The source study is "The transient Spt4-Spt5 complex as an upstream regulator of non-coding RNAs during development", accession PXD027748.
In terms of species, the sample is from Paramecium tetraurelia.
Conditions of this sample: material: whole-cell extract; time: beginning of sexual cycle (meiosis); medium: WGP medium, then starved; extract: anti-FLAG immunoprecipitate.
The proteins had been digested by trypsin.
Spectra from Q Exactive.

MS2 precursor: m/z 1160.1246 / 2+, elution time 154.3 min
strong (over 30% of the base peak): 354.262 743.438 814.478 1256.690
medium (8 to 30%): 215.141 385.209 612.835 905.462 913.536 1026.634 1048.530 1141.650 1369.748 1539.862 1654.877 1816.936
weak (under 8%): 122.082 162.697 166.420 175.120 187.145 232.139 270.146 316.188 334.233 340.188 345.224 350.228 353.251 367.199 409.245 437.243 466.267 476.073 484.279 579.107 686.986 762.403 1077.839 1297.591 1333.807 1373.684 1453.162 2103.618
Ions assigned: 175.120 (y1), 187.145 (a2), 215.141 (b2), 232.139 (y2), 316.188 (b3), 345.224 (y3), 385.209 (b4-H2O), 484.279 (b5-H2O), 743.438 (y7), 814.478 (y8), 913.536 (y9), 1026.634 (y10), 1141.650 (y11), 1256.690 (y12), 1369.748 (y13), 1539.862 (y15), 1654.877 (y16)
Likeliest peptide: TLTSVYDGLLDDLVAPSTILGR
Confidence: confident
Modified residues: none
Calculated mass: 2318.2369 Da
Mass error: -1.0 ppm
Intensity explained: 64%
Backbone bonds with an ion: 14 of 21
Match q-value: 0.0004
Order taken from the database: T1-L2, S4-Y6, G8-L9, P16-I19